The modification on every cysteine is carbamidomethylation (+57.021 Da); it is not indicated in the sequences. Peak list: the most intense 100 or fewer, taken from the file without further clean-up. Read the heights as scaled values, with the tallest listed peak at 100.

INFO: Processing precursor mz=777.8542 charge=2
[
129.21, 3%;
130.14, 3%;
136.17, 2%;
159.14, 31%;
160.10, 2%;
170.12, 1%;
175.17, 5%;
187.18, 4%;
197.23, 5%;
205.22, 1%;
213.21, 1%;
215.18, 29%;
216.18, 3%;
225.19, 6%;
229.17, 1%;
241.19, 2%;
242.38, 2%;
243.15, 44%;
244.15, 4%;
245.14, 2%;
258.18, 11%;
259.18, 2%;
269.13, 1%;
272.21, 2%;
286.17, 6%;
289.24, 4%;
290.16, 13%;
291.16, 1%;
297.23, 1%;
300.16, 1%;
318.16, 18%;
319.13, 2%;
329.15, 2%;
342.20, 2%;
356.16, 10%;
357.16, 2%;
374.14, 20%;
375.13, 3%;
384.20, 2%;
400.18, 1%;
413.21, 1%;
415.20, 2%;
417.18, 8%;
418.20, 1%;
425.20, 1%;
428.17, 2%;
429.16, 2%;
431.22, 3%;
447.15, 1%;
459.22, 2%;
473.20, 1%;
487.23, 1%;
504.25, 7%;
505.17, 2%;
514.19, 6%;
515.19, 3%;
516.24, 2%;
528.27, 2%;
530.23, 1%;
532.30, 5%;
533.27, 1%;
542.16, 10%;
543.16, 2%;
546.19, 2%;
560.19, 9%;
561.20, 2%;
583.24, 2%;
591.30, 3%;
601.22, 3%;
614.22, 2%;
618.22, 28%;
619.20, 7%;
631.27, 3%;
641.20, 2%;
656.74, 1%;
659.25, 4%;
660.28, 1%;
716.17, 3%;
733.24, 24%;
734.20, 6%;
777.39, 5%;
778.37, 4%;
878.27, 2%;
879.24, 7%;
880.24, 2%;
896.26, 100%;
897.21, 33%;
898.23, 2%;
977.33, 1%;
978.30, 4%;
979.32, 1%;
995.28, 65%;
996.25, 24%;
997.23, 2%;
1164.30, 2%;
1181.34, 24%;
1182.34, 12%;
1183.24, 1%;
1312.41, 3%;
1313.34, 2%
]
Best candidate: ELMWVYDNSQNR (99%)
Molecular formula: C67H99N19O22S; Theoretical neutral mass: 1553.6933 Da; Mass error: +0.4 ppm; Intensity explained: 77%; Bond coverage: 10 of 11; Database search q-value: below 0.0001; Measured neutral mass: 1553.694 Da
What each peak is: immonium W at 159.14, y1 at 175.17, a2 at 215.18, b2-18 at 225.19, b2 at 243.15, y2 at 289.24, b3-18 at 356.16, b3-18 13C at 357.16, b3 at 374.14, b3 13C at 375.13, y3 at 417.18, y3 13C at 418.20, y4 at 504.25, y4 13C at 505.17, a4 at 532.30, b4-18 at 542.16, b4 at 560.19, b4 13C at 561.20, y9^2 at 591.30, y5-17 at 601.22, y5 at 618.22, y5 13C at 619.20, a5 at 631.27, b5 at 659.25, b5 13C at 660.28, y6-17 at 716.17, y6 at 733.24, y6 13C at 734.20, y7-18 at 878.27, y7-17 at 879.24, y7-17 13C at 880.24, y7 at 896.26, y7 13C at 897.21, y8-17 at 978.30, y8-17 13C at 979.32, y8 at 995.28, y8 13C at 996.25, y9 at 1181.34, y9 13C at 1182.34

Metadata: Organisms in this study: Drosophila melanogaster and Homo sapiens. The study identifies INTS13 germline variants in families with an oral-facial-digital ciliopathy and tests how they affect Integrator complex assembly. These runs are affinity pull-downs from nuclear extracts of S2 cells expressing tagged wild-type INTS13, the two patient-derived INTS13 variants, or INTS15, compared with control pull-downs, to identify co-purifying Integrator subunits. Sample conditions: strain: S2. Digestion was done with trypsin. Instrument used: Orbitrap Fusion. MS2 resolution: low (0.5 m/z tolerance).